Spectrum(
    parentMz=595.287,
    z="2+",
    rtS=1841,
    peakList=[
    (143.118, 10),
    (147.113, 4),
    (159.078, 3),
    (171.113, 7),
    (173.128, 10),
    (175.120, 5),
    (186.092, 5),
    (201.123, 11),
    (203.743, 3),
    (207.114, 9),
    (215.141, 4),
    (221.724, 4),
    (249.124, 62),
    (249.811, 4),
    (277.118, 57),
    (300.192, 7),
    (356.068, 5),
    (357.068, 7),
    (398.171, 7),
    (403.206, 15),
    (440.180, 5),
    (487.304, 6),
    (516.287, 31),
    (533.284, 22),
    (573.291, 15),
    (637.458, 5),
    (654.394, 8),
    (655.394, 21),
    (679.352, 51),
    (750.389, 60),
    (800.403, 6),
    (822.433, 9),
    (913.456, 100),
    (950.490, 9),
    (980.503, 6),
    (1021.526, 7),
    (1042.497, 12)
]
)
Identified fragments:
y1 +R: 175.12
y3 +NN: 403.21
y4 +L: 516.29
y5 +Y: 679.35
y6 +A: 750.39
y7 +Y: 913.46
y8 +E: 1042.50
b2 +FE: 277.12
b3 +Y: 440.18
a2: 249.12
internal-YAY: 398.17
Top candidate: FEYAYLNNR (99%)
Formula: C55H76N14O16 | Theoretical neutral mass: 1188.5564 Da | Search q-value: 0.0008 | Measured neutral mass: 1188.559 Da

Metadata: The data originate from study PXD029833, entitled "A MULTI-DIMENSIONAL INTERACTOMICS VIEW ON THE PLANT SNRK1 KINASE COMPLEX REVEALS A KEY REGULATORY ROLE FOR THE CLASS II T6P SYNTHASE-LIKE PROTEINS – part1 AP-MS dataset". The sample was taken from Arabidopsis thaliana. Proteins were cut into peptides with trypsin.